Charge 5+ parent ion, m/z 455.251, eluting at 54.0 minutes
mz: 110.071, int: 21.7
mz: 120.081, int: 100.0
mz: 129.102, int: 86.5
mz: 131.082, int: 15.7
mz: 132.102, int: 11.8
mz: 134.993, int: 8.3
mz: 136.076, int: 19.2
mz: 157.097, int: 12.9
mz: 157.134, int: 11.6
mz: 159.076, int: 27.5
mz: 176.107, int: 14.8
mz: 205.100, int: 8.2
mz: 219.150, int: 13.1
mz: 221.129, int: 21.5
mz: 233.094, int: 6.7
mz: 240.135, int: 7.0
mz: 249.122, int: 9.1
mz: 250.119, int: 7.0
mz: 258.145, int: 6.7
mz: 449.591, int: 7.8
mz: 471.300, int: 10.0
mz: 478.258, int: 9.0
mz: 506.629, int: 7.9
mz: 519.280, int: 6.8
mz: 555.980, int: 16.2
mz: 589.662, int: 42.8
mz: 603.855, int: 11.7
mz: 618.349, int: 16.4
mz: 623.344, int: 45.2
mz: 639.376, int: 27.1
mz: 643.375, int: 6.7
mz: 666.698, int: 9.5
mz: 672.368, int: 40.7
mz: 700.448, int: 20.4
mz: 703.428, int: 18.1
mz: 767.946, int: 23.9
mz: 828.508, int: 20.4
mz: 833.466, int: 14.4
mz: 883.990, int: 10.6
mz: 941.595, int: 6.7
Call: TGVFTTMEKAGAHLQGGAKRVI (confidence 0.99)
Modified residues: none
Elemental formula: C99H166N30O29S
Intensity explained: 82%
Cleavages seen: 13 of 21
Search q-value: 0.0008
Organism: Homo sapiens
Precursor neutral mass: 2271.219 Da
Fragment matches: 132.102 (y1), 700.448 (y7), 828.508 (y8), 941.595 (y9), 471.300 (y9²⁺), 603.855 (y12²⁺), 639.376 (y13²⁺), 703.428 (y14²⁺), 767.946 (y15²⁺), 833.466 (y16²⁺), 555.980 (y16³⁺), 883.990 (y17²⁺), 589.662 (y17³⁺), 623.344 (y18³⁺), 672.368 (y19³⁺), 159.076 (b2), 258.145 (b3), 240.135 (b3-H2O), 131.082 (a2), 129.102 (internal GV-CO), 157.097 (internal GV), 205.100 (internal TM-CO), 221.129 (internal FT-CO), 233.094 (internal TM), 249.122 (internal FT), 110.071 (H immonium), 120.081 (F immonium)

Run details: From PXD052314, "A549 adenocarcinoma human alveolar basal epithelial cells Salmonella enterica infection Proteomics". Species in the dataset: Escherichia coli and Homo sapiens. Sample details: strain: A549; material: cells. Take into account that no protease digestion was applied to these peptides. Acquired on Orbitrap Exploris 480 with HCD.